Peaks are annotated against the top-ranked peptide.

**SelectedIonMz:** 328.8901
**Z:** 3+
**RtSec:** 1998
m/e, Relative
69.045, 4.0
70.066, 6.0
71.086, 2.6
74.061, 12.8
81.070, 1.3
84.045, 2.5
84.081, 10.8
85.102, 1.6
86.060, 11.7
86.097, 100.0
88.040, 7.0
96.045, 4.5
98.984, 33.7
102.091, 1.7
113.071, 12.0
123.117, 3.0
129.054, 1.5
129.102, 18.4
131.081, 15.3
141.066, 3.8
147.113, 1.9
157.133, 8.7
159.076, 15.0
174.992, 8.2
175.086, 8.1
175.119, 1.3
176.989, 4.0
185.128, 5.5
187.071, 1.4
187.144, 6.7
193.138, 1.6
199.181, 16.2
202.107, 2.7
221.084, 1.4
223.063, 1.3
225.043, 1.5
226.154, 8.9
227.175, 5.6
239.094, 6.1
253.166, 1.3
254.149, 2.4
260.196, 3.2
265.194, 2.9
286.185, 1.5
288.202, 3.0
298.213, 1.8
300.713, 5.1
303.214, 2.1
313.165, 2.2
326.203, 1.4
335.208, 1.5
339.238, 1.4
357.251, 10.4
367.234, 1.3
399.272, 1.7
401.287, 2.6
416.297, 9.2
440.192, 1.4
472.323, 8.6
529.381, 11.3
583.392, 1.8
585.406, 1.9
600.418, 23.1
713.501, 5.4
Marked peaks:
ion	m/z
imm(L/I)	86.097
y5	600.418
y1-H2O	129.102
LL-CO internal	199.181
a2	131.081
b2	159.076
y1 2+	74.061
y4	529.381
imm(K-NH3)	84.081
y6 2+	357.251
y3	416.297
LA-CO internal	157.133
LL internal	227.175
LA internal	185.128
y6	713.501
y5 2+	300.713
b2-H2O	141.066
y4 2+	265.194
b3-H2O	254.149
y2	303.214
y1	147.113
y5-NH3	583.392
LLA internal	298.213
y3-NH3	399.272
y2-NH3	286.185
b4-H2O	367.234
Peptide call: GTLLALLRK, firm, 99%
Monoisotopic mass: 983.6492 Da
Share of listed intensity explained: 63%
Stretches of unproven order: G1-T2

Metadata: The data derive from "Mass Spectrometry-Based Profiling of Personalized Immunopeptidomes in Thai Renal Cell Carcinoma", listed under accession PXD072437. Source species: Homo sapiens. Sample details: material: kidney tumour tissue; clinical group: renal cell carcinoma; extract: HLA class I immunopeptides (W6/32 immunoprecipitation); fraction: 6. Was there a digestion step? No, the peptides were measured without protease treatment. The experiment used Q Exactive HF as its mass spectrometer.